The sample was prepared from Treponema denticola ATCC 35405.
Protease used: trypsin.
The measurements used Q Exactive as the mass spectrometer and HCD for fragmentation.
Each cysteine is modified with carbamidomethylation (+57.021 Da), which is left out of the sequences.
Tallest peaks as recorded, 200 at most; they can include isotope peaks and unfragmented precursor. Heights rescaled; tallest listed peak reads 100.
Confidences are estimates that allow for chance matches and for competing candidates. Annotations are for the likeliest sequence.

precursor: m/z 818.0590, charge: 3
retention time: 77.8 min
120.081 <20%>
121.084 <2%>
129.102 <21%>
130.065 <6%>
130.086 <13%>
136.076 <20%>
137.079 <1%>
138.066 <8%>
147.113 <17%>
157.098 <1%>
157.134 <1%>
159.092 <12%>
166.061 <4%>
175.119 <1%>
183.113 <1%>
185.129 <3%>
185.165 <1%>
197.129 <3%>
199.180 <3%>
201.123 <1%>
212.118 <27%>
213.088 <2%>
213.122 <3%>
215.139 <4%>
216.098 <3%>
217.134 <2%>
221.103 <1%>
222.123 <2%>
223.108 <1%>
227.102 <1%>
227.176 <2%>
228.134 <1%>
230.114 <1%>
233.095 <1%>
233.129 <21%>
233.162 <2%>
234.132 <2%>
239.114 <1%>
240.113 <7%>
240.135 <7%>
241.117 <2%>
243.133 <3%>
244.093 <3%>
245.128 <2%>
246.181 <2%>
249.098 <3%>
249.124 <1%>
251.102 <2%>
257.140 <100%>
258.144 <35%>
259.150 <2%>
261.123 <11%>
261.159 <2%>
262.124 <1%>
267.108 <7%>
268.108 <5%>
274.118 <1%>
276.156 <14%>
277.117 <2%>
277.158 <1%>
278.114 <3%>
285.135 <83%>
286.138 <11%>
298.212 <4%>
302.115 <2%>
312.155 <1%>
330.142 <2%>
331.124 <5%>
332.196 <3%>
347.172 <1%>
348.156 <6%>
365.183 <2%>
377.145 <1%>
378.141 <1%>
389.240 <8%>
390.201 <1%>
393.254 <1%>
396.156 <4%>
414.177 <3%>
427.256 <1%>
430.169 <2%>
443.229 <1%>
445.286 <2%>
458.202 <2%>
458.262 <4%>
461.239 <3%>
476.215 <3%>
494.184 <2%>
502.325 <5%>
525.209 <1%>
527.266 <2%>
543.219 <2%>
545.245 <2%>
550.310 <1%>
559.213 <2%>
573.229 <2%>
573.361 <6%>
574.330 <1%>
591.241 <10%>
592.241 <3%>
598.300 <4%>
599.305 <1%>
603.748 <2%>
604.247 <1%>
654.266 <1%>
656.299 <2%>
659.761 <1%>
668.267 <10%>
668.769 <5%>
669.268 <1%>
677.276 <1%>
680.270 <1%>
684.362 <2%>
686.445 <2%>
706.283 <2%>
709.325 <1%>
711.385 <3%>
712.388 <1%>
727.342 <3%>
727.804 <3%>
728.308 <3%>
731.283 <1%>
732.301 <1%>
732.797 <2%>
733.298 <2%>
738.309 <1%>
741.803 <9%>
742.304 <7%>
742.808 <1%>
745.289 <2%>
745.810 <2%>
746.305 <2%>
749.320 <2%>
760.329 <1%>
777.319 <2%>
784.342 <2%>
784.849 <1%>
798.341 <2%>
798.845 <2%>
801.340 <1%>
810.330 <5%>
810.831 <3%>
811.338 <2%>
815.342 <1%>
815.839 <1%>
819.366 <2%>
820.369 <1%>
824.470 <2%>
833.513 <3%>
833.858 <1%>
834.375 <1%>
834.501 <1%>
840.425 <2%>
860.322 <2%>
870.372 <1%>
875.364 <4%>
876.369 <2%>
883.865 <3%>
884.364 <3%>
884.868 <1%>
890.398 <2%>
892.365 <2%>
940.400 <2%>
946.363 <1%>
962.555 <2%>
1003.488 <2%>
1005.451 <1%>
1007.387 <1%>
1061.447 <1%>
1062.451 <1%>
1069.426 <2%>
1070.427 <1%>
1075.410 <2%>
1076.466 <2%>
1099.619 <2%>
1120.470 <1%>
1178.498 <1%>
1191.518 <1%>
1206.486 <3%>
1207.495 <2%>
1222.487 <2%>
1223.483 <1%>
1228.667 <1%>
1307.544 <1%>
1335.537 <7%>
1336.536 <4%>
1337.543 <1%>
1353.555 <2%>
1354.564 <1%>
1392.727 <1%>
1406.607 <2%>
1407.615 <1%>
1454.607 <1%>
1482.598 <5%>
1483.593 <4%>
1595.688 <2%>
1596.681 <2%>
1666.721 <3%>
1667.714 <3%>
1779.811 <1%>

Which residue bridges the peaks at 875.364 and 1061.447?
The interval measures 186.083 and matches tryptophan (W), residue mass 186.079.

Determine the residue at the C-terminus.
The residue is lysine (K).

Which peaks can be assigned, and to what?
y1 +K = 147.113, y2 +E = 276.156, y3 +I = 389.240, y4 +L = 502.325, y5 +A = 573.361, y6 +I = 686.445, y7 +F = 833.513, y8 +E = 962.555, y9 +H = 1099.619, y9^2 = 550.310, y10 +E = 1228.667, b2 +HF = 285.135, b7 = 875.364, b8 +W = 1061.447, b10 +YE = 1353.555, b10^2 = 677.276, b11^2 +H = 745.810, b12^2 +E = 810.330, b13^2 +F = 883.865, b14^2 +I = 940.400, y1-H2O = 129.102, y1-NH3 = 130.086, y2-H2O = 258.144, b9-H2O^2 = 603.748, b10-H2O = 1335.537, a2 = 257.140, int IA-CO = 157.134, int IA = 185.129, int LI-CO = 199.180, int IE-CO = 215.139, int SQ = 216.098, int FP-CO = 217.134, int YS-CO = 223.108, int LI = 227.176, int PY-CO = 233.129, int EH-CO = 239.114, int IE = 243.133, int QD = 244.093, int FP = 245.128, int EH-H2O = 249.098, int EF-CO = 249.124, int YS = 251.102, int PY = 261.123, int FI = 261.159, int EH = 267.108, int DW-CO = 274.118, int EF = 277.117, int IAL = 298.212, int DW = 302.115, int PYS-H2O = 330.142, int SQD = 331.124, int FIA = 332.196, int PYS = 348.156, int EFI = 390.201, int HEF = 414.177, int ALIE = 427.256, int QDW = 430.169, int EFIA = 461.239, int PYSQ = 476.215, int EHEF = 543.219, int YEHE = 559.213, int PYSQD = 591.241, int PYSQDW = 777.319, immonium F = 120.081, immonium Y = 136.076, immonium W = 159.092, immonium F iso1 = 121.084, immonium Y iso1 = 137.079, int PY-CO iso1 = 234.132, y2-H2O iso1 = 259.150, int PY iso1 = 262.124, y2 iso1 = 277.158, b2 iso1 = 286.138, int PYSQD iso1 = 592.241, b9-H2O^2 iso1 = 604.247, b11^2 iso1 = 746.305, b12^2 iso1 = 810.831, b12^2 iso2 = 811.338, b7 iso1 = 876.369, b13^2 iso1 = 884.364, b13^2 iso2 = 884.868, b8 iso1 = 1062.451, b10-H2O iso1 = 1336.536, b10-H2O iso2 = 1337.543, b10 iso1 = 1354.564

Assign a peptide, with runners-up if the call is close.
- HFPYSQDWYEHEFIALIEK, secure, 99%